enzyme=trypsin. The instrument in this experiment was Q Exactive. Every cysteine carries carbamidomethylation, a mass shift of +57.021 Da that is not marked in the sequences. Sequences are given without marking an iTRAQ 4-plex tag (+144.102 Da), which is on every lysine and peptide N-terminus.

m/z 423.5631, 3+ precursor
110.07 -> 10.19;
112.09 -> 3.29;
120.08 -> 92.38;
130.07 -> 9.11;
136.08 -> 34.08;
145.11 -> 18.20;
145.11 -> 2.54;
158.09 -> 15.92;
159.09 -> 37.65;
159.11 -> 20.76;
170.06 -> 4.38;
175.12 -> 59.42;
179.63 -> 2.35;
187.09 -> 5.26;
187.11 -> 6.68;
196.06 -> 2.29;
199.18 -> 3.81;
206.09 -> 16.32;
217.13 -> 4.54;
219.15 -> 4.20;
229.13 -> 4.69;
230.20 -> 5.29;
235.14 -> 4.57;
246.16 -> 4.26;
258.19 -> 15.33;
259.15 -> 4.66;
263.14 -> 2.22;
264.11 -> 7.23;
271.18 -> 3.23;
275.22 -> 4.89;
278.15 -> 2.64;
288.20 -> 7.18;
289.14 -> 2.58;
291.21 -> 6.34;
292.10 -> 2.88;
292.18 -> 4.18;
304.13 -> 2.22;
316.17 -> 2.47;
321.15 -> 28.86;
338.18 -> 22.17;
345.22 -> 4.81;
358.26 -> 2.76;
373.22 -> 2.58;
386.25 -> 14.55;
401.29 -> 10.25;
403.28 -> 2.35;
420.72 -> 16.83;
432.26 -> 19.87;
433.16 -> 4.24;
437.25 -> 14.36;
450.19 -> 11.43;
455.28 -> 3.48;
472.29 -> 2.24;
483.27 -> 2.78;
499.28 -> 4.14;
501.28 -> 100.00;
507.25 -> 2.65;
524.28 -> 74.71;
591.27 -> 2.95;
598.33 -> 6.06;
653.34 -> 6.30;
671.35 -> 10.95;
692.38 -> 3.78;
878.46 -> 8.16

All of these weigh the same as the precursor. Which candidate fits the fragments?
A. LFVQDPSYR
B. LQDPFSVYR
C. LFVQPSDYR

Selected: B, LQDPFSVYR. Number of matched b and y ions: 3 for A, 9 for B and 3 for C.

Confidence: high, 99%
Marked peaks:
m/z 112.09: immonium R-NH3
m/z 120.08: immonium F
m/z 136.08: immonium Y
m/z 145.11: tag ion
m/z 158.09: y1-NH3
m/z 159.11: int SV-CO
m/z 175.12: y1
m/z 187.11: int SV
m/z 230.20: a1
m/z 235.14: int VY-CO
m/z 258.19: b1
m/z 263.14: int VY
m/z 321.15: y2-NH3
m/z 338.18: y2
m/z 358.26: a2
m/z 386.25: b2
m/z 437.25: y3
m/z 483.27: b3-H2O
m/z 501.28: b3
m/z 507.25: y4-NH3
m/z 524.28: y4
m/z 598.33: b4
m/z 653.34: y5-H2O
m/z 671.35: y5